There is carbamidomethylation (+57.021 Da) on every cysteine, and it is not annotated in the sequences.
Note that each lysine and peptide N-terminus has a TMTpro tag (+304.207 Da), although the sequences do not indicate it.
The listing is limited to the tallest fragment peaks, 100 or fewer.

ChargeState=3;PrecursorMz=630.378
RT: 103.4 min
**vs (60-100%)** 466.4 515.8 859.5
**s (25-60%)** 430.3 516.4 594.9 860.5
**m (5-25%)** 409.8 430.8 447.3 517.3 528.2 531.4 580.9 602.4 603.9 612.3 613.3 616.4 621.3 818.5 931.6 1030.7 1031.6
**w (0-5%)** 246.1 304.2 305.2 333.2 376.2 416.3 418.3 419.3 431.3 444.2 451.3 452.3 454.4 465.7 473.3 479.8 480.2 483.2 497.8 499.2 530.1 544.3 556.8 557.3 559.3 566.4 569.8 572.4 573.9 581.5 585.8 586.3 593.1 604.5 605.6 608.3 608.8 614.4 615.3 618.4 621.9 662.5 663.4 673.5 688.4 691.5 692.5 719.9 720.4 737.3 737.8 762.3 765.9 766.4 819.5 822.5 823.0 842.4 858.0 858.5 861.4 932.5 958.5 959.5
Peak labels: 416.3 (y4) | 544.3 (y5) | 691.5 (y6) | 859.5 (y8) | 430.3 (y8++) | 958.5 (y9) | 479.8 (y9++) | 818.5 (b5) | 931.6 (b6) | 466.4 (b6++) | 1030.7 (b7) | 515.8 (b7++) | 822.5 (b13++) | 604.5 (a3) | 692.5 (y6 iso1) | 819.5 (b5 iso1) | 860.5 (y8 iso1) | 932.5 (b6 iso1) | 959.5 (y9 iso1) | 1031.6 (b7 iso1)
Match: TILGELVPAFQGIAR [0.99]
Modifications: only the fixed ones; Explained intensity: 59%; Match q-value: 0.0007; Protein: Ascorbate-specific PTS system EIIC component (KY5_0276c, A0A291Q1D1); Residues: 296-310

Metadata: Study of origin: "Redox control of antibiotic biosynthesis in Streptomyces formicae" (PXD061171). In terms of species, the sample is from Streptomyces formicae. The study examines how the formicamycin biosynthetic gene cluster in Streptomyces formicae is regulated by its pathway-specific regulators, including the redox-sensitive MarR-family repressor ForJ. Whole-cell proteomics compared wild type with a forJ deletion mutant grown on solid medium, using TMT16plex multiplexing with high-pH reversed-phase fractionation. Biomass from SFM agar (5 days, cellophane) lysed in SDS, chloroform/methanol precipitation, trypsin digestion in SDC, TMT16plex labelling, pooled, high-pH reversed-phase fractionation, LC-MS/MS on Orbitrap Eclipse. Recorded for this sample: material: whole-cell biomass; medium: SFM agar; time: 5 days growth. Protein cleavage by trypsin. Fragment spectra were generated by CID and measured on Orbitrap Eclipse. Fragment m/z values are accurate only to about 0.5.